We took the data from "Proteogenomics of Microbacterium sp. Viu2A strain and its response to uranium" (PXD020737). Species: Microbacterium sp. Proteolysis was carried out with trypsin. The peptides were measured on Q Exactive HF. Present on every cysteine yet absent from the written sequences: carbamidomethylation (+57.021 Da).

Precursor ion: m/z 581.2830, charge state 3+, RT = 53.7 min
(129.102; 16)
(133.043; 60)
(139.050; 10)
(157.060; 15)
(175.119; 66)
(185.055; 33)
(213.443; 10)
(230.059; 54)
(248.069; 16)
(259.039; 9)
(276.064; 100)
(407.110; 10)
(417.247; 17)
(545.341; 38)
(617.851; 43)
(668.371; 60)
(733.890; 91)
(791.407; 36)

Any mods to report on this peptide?
No modification to report.

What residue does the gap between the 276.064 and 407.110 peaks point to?
Taking the difference yields 131.046, in agreement with methionine (M), residue mass 131.040.

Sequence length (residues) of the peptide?
Residue count: 14.

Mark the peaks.
y1 +R at 175.119; y3 +IE at 417.247; y4 +K at 545.341; y10^2 at 617.851; y11^2 +T at 668.371; y12^2 +M at 733.890; y13^2 +D at 791.407; b2 +CD at 276.064; b3 +M at 407.110; a1 at 133.043; a2 at 248.069

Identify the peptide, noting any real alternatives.
CDMTAFRESVKIER (0.99)

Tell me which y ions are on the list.
y1, y3, y4, y10, y11, y12 and y13.

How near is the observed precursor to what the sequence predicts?
The error is -0.9 ppm, given a calculated m/z of 581.2835.